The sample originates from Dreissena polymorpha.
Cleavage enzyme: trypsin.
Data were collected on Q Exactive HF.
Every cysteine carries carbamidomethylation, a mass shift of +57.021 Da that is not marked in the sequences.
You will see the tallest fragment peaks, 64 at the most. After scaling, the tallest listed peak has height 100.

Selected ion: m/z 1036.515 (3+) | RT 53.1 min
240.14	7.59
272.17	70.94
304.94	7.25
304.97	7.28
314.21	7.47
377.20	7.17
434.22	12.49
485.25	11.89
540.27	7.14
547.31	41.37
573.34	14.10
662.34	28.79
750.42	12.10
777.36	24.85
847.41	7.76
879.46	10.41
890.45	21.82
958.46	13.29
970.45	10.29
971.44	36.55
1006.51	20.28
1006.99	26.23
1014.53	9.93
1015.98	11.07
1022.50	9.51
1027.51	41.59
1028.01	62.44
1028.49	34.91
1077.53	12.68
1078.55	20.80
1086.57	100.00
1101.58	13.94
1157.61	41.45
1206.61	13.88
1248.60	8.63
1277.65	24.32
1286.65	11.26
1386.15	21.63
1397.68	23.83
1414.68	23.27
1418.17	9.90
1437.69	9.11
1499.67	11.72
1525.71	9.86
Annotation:
ion	m/z
b3	314.21
y3	377.20
y4	434.22
internal-PVIDD	540.27
y5	547.31
y6	662.34
b7	750.42
y7	777.36
b15++	847.41
b8	879.46
y8	890.45
y18-H2O++	1006.51
y18-NH3++	1006.99
b10	1078.55
y10	1086.57
y11	1157.61
b11	1206.61
b12	1277.65
y12	1286.65
y25++	1397.68
b13	1437.69
Call: TVIEGLHEQAQACKQQEAPVIDDLGTEK - 99%
Calculated mass: 3106.5241 Da | Intensity explained: 51% | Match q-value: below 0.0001 | Neutral mass: 3106.523 Da